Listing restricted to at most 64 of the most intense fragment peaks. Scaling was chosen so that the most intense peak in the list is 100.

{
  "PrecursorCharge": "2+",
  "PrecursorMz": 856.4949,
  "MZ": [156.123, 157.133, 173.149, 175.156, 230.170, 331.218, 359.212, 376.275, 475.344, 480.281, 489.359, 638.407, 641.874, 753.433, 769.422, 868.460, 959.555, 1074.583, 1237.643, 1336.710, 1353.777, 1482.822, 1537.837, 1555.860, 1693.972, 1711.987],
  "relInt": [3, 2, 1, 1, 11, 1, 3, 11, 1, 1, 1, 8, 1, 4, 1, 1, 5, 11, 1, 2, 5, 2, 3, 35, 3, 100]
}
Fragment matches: y1 = 376.275, y2 = 475.344, y3 = 638.407, y4 = 753.433, y5 = 868.460, y7^2 = 641.874, y8 = 1353.777, b1 = 359.212, b5 = 959.555, b5^2 = 480.281, b6 = 1074.583, b7 = 1237.643, b8 = 1336.710, a1 = 331.218, precursor = 1711.987, intact tag = 230.170
Interpretation: (+229.16)-EAGK(+229.16)DDYVK(+229.16)
P(correct): 99%
Other possibilities: n/a
Formula: C68[13C]12H129N14[15N]3O23
Calculated mass: 1710.9761 Da
Matched intensity: 76%
Bond coverage: 7 of 8
From protein: Glutathione S-transferase P (GSTP1, P09211)
Location: 113-121
Organism: Homo sapiens
Observed mass: 1710.975 Da
Cleavage: one end was not made by the enzyme

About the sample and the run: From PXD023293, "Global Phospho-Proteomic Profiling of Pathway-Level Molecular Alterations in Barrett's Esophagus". organism=Homo sapiens. The protease used was trypsin. Note that the instrument was Q Exactive HF-X. The peak lists were processed by MaxQuant, which moves fragments of known charge to their 1+ m/z.